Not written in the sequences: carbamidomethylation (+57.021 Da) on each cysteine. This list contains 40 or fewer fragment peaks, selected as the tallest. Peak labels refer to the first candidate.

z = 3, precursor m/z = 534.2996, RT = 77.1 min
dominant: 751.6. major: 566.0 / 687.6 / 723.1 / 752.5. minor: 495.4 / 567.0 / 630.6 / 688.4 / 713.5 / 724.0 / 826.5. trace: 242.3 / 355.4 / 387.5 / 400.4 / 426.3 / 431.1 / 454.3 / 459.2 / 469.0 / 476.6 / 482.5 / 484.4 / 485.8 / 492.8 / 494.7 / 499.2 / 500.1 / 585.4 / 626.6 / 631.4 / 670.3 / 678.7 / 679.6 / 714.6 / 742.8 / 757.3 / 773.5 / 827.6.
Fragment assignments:
ion	m/z
y15^2+	751.6
y14^2+	723.1
y13^2+	687.6
y11^2+	566.0
y12^2+	630.6
y5	626.6
y9^2+	494.7
b5-17	454.3
b14^2+	679.6
y3	400.4
b8	670.3
Top hit: VGANEAAGASFLIRPK - confident, 99%
Modified residues: none; Molecular formula: C71H117N21O21; Share of listed intensity explained: 66%; Cleavages seen: 10 of 15; Order not fixed by the main ion series: A9-F11, P15-K16

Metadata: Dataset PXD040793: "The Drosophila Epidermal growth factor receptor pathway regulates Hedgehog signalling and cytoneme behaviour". Taxonomy: Drosophila melanogaster. Sample details: material: whole larvae; genotype: act-Gal4, Gal80ts > UAS-Ihog-RFP; treatment: RFP-Trap pull-down of Ihog-RFP; time: 18 h transgene expression; extract: RFP-Trap immunoprecipitate. Enzyme used for proteolysis: trypsin. Instrument used: LTQ Orbitrap Velos. Fragmentation used: CID. Low-resolution MS/MS; allow 0.5 m/z on fragment masses.